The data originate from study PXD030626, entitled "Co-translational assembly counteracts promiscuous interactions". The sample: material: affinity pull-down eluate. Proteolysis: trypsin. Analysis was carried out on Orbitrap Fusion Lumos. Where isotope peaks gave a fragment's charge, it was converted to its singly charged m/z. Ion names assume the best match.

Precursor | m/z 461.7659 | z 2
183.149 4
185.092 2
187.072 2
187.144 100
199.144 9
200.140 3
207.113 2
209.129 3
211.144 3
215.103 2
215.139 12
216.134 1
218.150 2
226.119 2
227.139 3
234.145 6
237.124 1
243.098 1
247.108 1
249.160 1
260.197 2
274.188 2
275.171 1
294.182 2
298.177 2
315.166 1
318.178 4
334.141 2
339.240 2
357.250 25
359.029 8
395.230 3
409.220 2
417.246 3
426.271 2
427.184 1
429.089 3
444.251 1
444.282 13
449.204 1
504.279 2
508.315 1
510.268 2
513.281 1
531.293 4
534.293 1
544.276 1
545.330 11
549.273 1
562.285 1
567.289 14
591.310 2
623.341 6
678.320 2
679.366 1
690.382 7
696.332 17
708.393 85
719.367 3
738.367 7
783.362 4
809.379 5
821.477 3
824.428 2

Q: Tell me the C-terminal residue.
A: Lysine (K).

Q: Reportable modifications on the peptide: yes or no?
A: No, there is none to report.

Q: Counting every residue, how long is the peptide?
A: Number of residues: 8.

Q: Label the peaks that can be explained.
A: 183.15 is internal PI-CO, 185.09 is internal SP, 187.14 is a2, 211.14 is internal PI, 215.14 is b2, 260.20 is y2, 298.18 is internal SPI, 339.24 is y3-H2O, 357.25 is y3, 426.27 is y4-H2O, 444.28 is y4, 449.20 is internal YTSP, 545.33 is y5, 690.38 is y6-H2O, 708.39 is y6, 821.48 is y7

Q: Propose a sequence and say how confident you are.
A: TIYTSPIK, probability 0.99

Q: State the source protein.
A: Antiviral helicase SKI2 (SKI2, P35207), residues 375 to 382.

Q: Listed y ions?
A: y2, y3, y4, y5, y6 and y7.